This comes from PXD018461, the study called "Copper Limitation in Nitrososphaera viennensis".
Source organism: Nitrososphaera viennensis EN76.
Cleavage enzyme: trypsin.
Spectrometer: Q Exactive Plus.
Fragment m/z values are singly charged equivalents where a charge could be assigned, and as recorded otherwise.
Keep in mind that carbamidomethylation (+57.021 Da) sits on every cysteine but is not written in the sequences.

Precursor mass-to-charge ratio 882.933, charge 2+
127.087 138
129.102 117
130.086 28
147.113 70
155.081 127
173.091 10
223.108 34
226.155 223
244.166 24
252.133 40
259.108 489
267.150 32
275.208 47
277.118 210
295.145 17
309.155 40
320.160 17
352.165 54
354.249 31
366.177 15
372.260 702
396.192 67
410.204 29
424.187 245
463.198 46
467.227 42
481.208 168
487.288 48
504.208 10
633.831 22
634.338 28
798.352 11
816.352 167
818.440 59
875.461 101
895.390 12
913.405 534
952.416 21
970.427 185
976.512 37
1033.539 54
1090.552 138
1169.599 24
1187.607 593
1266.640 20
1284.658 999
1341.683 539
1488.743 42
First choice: (+42.01)-SFFGPPGGTGPSFDPKK
Chance of being right: 99%
Modified residues: acetylation on the N-terminus
Theoretical neutral mass: 1763.8519 Da
Explained intensity: 84%
Protein: HNH nuclease domain-containing protein (NVIE_029920, A0A060HL76)
Location: 2-18
Neutral mass: 1763.851 Da
Peak identities:
127.087 138 internal GP-CO
129.102 117 y1-H2O+
130.086 28 y1-NH3+
147.113 70 y1+
155.081 127 internal GP
173.091 10 unassigned
223.108 34 unassigned
226.155 223 internal PK
244.166 24 unassigned
252.133 40 internal GPP
259.108 489 b2-H2O+
267.150 32 internal FF-CO
275.208 47 y2+
277.118 210 b2+
295.145 17 internal FF
309.155 40 internal GPPG
320.160 17 unassigned
352.165 54 internal FFG
354.249 31 y3-H2O+
366.177 15 unassigned
372.260 702 y3+
396.192 67 a3+
410.204 29 internal PPGGT
424.187 245 b3+
463.198 46 b4-H2O+
467.227 42 internal PPGGTG
481.208 168 b4+
487.288 48 y4+
504.208 10 unassigned
633.831 22 y13-H2O++
634.338 28 y13-H2O++ M+1
798.352 11 unassigned
816.352 167 unassigned
818.440 59 y7+
875.461 101 y8+
895.390 12 unassigned
913.405 534 unassigned
952.416 21 unassigned
970.427 185 unassigned
976.512 37 y9+
1033.539 54 y10+
1090.552 138 y11+
1169.599 24 y12-H2O+
1187.607 593 y12+
1266.640 20 y13-H2O+
1284.658 999 y13+
1341.683 539 y14+
1488.743 42 y15+